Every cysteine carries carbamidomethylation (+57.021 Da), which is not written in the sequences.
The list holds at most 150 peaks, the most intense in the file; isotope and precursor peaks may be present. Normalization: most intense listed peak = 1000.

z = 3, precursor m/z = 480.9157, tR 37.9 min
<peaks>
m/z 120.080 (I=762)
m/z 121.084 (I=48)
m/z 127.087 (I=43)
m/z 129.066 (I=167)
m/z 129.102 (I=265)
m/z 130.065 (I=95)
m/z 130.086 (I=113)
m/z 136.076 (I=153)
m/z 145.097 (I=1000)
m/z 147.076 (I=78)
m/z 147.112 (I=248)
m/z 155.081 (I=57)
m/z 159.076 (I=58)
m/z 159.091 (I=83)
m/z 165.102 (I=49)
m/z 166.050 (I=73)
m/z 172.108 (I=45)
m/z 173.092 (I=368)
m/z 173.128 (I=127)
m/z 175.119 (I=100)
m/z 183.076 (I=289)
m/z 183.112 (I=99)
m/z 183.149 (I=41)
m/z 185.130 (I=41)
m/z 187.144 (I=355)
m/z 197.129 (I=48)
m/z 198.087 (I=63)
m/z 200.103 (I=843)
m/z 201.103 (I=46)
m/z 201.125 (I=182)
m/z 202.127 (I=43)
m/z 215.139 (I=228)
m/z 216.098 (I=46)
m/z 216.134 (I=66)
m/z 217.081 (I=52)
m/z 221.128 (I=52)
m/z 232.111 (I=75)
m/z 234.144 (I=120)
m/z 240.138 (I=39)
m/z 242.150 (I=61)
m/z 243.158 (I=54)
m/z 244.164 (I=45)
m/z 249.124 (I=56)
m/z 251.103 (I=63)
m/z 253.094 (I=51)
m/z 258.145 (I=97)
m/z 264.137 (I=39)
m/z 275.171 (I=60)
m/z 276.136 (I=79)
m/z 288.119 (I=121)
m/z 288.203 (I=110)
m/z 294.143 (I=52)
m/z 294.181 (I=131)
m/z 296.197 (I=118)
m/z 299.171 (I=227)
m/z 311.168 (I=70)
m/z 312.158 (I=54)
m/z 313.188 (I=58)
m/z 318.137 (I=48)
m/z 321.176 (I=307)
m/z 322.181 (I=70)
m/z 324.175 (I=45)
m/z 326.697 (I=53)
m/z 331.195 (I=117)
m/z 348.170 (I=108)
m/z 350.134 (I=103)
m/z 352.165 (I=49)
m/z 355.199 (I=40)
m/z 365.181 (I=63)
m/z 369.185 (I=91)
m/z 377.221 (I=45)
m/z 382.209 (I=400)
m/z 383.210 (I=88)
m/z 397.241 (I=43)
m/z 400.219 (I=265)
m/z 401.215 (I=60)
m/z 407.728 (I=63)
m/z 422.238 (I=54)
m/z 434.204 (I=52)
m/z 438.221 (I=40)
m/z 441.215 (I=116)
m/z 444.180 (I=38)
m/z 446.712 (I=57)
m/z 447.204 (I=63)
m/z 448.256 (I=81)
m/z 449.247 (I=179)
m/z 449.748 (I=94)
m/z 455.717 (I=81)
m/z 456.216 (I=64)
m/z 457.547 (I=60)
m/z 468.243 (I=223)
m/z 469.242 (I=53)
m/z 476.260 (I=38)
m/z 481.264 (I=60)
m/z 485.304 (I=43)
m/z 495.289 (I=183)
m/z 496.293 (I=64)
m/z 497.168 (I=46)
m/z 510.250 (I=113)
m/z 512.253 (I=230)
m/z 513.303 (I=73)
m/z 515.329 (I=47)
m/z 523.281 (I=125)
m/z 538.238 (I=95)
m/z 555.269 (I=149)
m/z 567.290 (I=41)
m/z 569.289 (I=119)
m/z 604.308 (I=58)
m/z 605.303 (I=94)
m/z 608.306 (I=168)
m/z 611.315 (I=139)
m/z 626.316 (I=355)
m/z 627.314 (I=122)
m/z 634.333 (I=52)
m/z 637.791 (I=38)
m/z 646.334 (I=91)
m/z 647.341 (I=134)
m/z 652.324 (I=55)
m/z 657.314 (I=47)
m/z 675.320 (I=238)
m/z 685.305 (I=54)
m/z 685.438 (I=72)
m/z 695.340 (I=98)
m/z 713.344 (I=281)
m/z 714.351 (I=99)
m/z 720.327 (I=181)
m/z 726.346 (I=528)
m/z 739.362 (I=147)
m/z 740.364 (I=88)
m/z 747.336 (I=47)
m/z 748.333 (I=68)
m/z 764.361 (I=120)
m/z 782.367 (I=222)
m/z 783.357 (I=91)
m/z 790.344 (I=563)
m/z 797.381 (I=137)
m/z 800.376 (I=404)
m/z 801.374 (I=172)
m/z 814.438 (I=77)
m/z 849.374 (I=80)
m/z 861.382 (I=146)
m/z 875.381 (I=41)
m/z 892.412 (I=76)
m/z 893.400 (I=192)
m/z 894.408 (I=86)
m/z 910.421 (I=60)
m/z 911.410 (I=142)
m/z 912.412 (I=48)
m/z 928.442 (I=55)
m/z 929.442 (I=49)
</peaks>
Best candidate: AQVTIQSSGTFSSK (0.99)
Modified residues: none | Calculated mass: 1439.7256 Da | Precursor error: -0.2 ppm | Explained intensity: 49% | Bonds covered: 12 of 13 | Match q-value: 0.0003 | Species: Homo sapiens | Observed mass: 1439.725 Da
Fragment matches: 147.112 = y1 | 234.144 = y2 | 321.176 = y3 | 468.243 = y4 | 569.289 = y5 | 626.316 = y6 | 713.344 = y7 | 800.376 = y8 | 928.442 = y9 | 200.103 = b2 | 299.171 = b3 | 400.219 = b4 | 513.303 = b5 | 129.102 = y1-18 | 130.086 = y1-17 | 216.134 = y2-18 | 608.306 = y6-18 | 695.340 = y7-18 | 348.170 = y7-18^2+ | 782.367 = y8-18 | 783.357 = y8-17 | 910.421 = y9-18 | 911.410 = y9-17 | 455.717 = y9-18^2+ | 512.253 = y10-18^2+ | 183.076 = b2-17 | 382.209 = b4-18 | 495.289 = b5-18 | 172.108 = a2 | 485.304 = a5 | 159.076 = int(GT) | 173.128 = int(VT-28) | 183.112 = int(VT-18) | 187.144 = int(TI-28) | 197.129 = int(TI-18) | 198.087 = int(QS-18) | 201.125 = int(VT) | 215.139 = int(TI) | 216.098 = int(QS) | 221.128 = int(TF-28) | 242.150 = int(IQ) | 249.124 = int(TF) | 120.080 = imm F | 121.084 = imm F isotope | 201.103 = b2 isotope | 202.127 = int(VT) isotope | 322.181 = y3 isotope | 383.210 = b4-18 isotope | 456.216 = y9-18^2+ isotope | 469.242 = y4 isotope | 496.293 = b5-18 isotope | 627.314 = y6 isotope | 714.351 = y7 isotope | 801.374 = y8 isotope | 912.412 = y9-17 isotope | 929.442 = y9 isotope

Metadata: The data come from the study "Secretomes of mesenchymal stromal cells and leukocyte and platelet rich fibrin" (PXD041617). Sample from Homo sapiens. The proteins had been digested by trypsin. How were the spectra acquired? On LTQ Orbitrap Elite, using HCD.